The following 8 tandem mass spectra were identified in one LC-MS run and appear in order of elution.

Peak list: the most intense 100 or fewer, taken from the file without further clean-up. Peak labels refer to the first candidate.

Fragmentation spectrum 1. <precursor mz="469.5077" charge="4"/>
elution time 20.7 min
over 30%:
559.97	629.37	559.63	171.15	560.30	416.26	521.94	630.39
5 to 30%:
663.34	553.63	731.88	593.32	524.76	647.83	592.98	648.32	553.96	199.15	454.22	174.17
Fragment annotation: y4 at 416.26, y7 at 629.37, y13(2+) at 663.34, y14(2+) at 731.88, y15(3+) at 521.94, y16(3+) at 559.63, b2 at 199.15, a2 at 171.15, y16(3+) 13C at 559.97, y16(3+) 13C2 at 560.30
Ranked matches:
  VVITHGHHDHIGGVGALR	90%

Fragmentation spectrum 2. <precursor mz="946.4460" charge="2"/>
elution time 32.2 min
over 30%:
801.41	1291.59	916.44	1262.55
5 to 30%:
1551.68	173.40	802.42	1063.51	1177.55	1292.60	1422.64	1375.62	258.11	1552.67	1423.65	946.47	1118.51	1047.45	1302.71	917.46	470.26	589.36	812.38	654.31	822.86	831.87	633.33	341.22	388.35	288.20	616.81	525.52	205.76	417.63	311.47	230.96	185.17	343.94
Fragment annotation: y2 at 288.20, y5 at 633.33, y7 at 801.41, y8 at 916.44, y9 at 1063.51, y10 at 1177.55, y11 at 1291.59, y12 at 1422.64, y13 at 1551.68, b3 at 341.22, b4 at 470.26, a2 at 185.17, internal-QE at 258.11, y7 13C at 802.42, y11 13C at 1292.60, y12 13C at 1423.65
Ranked matches:
  IVQEMNNFDPASEELR	99%

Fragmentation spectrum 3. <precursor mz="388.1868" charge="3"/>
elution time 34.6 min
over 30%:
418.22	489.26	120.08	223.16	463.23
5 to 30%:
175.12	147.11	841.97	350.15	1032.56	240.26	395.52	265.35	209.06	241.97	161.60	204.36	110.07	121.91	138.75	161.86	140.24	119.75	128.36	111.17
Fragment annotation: y1 at 175.12, y3 at 418.22, y4 at 489.26, b3-CH4SO at 350.15, b4-CH4SO at 463.23, imm(H) at 110.07, imm(F) at 120.08
Ranked matches:
  M(ox)EHLFAGWR	90%

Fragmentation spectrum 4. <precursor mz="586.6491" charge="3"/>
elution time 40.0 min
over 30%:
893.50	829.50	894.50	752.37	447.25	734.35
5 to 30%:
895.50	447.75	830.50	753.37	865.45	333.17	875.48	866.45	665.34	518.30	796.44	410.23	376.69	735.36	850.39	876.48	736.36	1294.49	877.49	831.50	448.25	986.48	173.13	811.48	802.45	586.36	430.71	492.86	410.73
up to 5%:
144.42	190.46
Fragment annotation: y6 at 796.44, y7 at 893.50, y7(2+) at 447.25, b4 at 518.30, b5 at 665.34, b5(2+) at 333.17, b6 at 752.37, b6(2+) at 376.69, b7 at 865.45, y7-CH4SO at 829.50, y7-H2O at 875.48, b6-H2O at 734.35, y7(2+) 13C at 447.75, b6-H2O 13C at 735.36, b6-H2O 13C2 at 736.36, b6 13C at 753.37, y7-CH4SO 13C at 830.50, y7-CH4SO 13C2 at 831.50, b7 13C at 866.45, y7-H2O 13C at 876.48, y7-H2O 13C2 at 877.49, y7 13C at 894.50, y7 13C2 at 895.50
Ranked matches:
  KFEIM(ox)SIPTLM(ox)LFR	90%

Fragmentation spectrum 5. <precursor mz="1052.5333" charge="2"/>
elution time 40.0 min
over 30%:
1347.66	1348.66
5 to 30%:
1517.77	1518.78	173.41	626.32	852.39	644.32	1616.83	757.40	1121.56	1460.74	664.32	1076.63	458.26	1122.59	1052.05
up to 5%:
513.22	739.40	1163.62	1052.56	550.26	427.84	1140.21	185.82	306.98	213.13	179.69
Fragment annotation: y6 at 664.32, y8 at 852.39, y11 at 1121.56, y13 at 1347.66, y14 at 1460.74, y15 at 1517.77, y16 at 1616.83, b7 at 644.32, b7-H2O at 626.32, b8-H2O at 739.40, y13 13C at 1348.66, y15 13C at 1518.78
Ranked matches:
  SAISEVGLPEGLVGMATETSR	90%

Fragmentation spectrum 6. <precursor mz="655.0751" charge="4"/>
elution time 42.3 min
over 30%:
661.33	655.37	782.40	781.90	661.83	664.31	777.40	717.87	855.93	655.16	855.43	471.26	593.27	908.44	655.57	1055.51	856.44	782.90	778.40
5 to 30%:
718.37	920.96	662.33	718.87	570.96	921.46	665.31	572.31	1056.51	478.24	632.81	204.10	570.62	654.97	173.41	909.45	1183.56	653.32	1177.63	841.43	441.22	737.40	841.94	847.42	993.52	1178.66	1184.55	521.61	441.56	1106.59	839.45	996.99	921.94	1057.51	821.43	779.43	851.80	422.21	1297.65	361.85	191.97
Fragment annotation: y4 at 478.24, y5 at 593.27, y6 at 664.31, y7 at 777.40, y8 at 908.44, y9 at 1055.51, y10 at 1183.56, b11(2+) at 632.81, b11(3+) at 422.21, b12(2+) at 661.33, b12(3+) at 441.22, b13(2+) at 717.87, b14(2+) at 781.90, b14(3+) at 521.61, b15(2+) at 855.43, b15(3+) at 570.62, b16(2+) at 920.96, b15(3+) 13C at 570.96, b12(2+) 13C at 661.83, b12(2+) 13C2 at 662.33, y6 13C at 665.31, b13(2+) 13C at 718.37, b13(2+) 13C2 at 718.87, y7 13C at 778.40, b14(2+) 13C at 782.40, b14(2+) 13C2 at 782.90, b15(2+) 13C at 855.93, b15(2+) 13C2 at 856.44, y8 13C at 909.45, b16(2+) 13C at 921.46, y9 13C at 1056.51, y9 13C2 at 1057.51
Ranked matches:
  HQFGRPIADNQGIQFMLADMATR	90%

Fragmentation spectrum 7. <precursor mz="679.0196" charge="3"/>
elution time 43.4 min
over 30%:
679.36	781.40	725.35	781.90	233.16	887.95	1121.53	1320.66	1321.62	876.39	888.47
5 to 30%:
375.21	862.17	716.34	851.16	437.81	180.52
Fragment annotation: y7 at 876.39, y11 at 1320.66, y13(2+) at 781.40, y15(2+) at 887.95, b3 at 375.21, y12-NH3(2+) at 716.34, a2 at 233.16, y13(2+) 13C at 781.90
Ranked matches:
  FLNVIQTVLMNTHSDFR	90%

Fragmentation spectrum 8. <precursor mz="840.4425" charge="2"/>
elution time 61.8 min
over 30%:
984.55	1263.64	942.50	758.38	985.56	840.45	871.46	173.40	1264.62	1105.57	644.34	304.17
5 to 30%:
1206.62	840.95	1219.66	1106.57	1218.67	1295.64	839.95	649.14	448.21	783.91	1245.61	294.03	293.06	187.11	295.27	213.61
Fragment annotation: y4 at 448.21, y6 at 644.34, y7 at 758.38, y8 at 871.46, y9 at 942.50, y10 at 1105.57, y11 at 1206.62, y12 at 1263.64, b3 at 304.17, y12-H2O at 1245.61, internal-VS at 187.11, y10 13C at 1106.57
Ranked matches:
  GVFLGTYAINPVSGER	98%

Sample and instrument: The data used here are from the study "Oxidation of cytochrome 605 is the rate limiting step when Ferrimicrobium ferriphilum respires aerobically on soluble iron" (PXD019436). Sample organism: Ferrimicrobium acidiphilum DSM 19497. The sample: strain: DSM 19497; material: cells. Digestion: trypsin. These are HCD spectra acquired on Orbitrap Fusion.